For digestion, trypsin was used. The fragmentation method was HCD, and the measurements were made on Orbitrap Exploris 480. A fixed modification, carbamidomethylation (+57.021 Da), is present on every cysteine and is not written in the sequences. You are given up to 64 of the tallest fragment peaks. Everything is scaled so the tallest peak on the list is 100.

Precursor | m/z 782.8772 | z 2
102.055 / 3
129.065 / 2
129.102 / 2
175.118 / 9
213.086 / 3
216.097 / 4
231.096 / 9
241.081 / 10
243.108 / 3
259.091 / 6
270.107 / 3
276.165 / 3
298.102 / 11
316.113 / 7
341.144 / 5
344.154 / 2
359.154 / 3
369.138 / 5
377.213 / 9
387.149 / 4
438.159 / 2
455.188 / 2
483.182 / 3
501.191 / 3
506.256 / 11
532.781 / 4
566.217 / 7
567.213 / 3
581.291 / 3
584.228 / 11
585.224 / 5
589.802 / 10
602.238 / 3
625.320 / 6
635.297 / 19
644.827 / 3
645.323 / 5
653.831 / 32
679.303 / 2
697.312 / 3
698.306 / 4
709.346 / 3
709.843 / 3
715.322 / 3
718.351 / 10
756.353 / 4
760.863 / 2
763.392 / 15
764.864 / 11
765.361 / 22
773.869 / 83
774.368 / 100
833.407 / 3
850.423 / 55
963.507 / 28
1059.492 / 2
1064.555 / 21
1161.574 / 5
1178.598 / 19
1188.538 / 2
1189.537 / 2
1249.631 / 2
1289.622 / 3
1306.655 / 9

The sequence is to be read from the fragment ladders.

At charge 2+, a precursor m/z of 782.8772 gives a neutral mass of 1563.740 Da.

y series, read from the C-terminus, beginning at water plus a proton (19.018):
y1 175.118: +156.100 = R
y2 276.165: +101.047 = T
y3 377.213: +101.048 = T
y4 506.256: +129.043 = E
y5 635.297: +129.041 = E
y6 763.392: +128.095 = K
y7 850.423: +87.031 = S
y8 963.507: +113.084 = L/I
y9 1064.555: +101.048 = T
y10 1178.598: +114.043 = N
y11 1249.631: +71.033 = A
y12 1306.655: +57.024 = G
The last y ion falls 258.09 short of MH+, which corresponds to maybe E + E

Take a proton (1.007) as the start and read the b series from the N-terminus:
b2 259.091: +258.084 = maybe E + E
b3 316.113: +57.022 = G
b4 387.149: +71.036 = A
b5 501.191: +114.042 = N
b6 602.238: +101.047 = T
b7 715.322: +113.084 = L/I
b 1059.492: +344.170 = a stretch that the mass alone does not identify
b 1188.538: +129.046 = E
Last b -> MH+ - H2O (whole peptide): 358.20 = a stretch that the mass alone does not identify

These steps get as far as <gap 258.084>GANTLSKEETTR, leaving the gaps open. Each L may be isoleucine.

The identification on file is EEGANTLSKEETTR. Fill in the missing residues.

258.084 Da is EE, whose residues add up to 258.085.
The peptide's calculated mass is 1563.738 Da.

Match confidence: 99%
Ions assigned: y1 175.118, y2 276.165, y3 377.213, y4 506.256, y5 635.297, y6 763.392, y7 850.423, y8 963.507, y9 1064.555, y9(2+) 532.781, y10 1178.598, y10(2+) 589.802, y11 1249.631, y11(2+) 625.320, y12 1306.655, y12(2+) 653.831, y13(2+) 718.351, b2 259.091, b3 316.113, b4 387.149, b5 501.191, b6 602.238, b7 715.322, b10 1059.492, b11 1188.538, y10-NH3 1161.574, y10-NH3(2+) 581.291, y12-NH3 1289.622, y12-H2O(2+) 644.827, y12-NH3(2+) 645.323, y13-H2O(2+) 709.346, y13-NH3(2+) 709.843, b2-H2O 241.081, b3-H2O 298.102, b4-H2O 369.138, b5-H2O 483.182, b6-H2O 584.228, b7-H2O 697.312, a1 102.055, a2 231.096, a4 359.154, precursor-H2O(2+) 773.869, internal GA 129.065, internal NT 216.097, internal GAN 243.108, internal GANT 344.154, precursor-H2O(2+) 13C 774.368, b11 13C 1189.537